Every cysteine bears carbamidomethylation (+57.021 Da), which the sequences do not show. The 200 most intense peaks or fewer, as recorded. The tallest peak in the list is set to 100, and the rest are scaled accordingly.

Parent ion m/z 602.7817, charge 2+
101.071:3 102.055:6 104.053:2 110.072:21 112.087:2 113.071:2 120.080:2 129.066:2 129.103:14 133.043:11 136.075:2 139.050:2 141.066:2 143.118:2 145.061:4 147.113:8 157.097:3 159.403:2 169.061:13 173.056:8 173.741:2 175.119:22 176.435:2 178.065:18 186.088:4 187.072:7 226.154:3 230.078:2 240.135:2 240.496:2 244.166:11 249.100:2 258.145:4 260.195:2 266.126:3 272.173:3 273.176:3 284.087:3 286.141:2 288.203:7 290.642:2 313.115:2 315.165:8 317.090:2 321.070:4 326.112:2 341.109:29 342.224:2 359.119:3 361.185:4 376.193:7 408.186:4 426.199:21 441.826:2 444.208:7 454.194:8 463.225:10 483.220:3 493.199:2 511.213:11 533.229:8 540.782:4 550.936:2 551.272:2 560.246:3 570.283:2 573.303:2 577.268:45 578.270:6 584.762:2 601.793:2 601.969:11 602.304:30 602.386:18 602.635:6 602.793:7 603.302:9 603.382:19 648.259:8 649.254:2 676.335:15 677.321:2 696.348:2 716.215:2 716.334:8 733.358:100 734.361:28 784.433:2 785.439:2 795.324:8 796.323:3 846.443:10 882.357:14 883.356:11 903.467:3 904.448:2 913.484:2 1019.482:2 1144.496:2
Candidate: EGN[Deamidated]GIGVNSSNR
Probability correct: 99%
Elemental formula: C46H77N17O21; Monoisotopic mass: 1203.5480 Da; Precursor mass error: +0.7 ppm; Matched intensity: 49%; Bonds covered: 9 of 11; Source protein: Protein kinase C eta type (PRKCH, P24723); Protein positions: 338-349; Measured neutral mass: 1203.549 Da
Assigned peaks:
102.055,a1
112.087,imm. R-NH3
129.103,int(GV-CO)
145.061,int(GN[Deamidated]-CO)
157.097,int(GV)
169.061,b2-H2O
173.056,int(GN[Deamidated])
175.119,y1
187.072,b2
230.078,int(GN[Deamidated]G)
284.087,b3-H2O
286.141,int(N[Deamidated]GI)
341.109,b4-H2O
359.119,b4
376.193,y3
454.194,b5-H2O
463.225,y4
511.213,b6-H2O
560.246,y5-NH3
577.268,y5
578.270,y5 M+1
676.335,y6
716.334,y7-NH3
733.358,y7
734.361,y7 M+1
846.443,y8
903.467,y9

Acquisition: Sampled organism(s): Homo sapiens. Proteolysis was carried out with trypsin. Fragment ions were generated by HCD.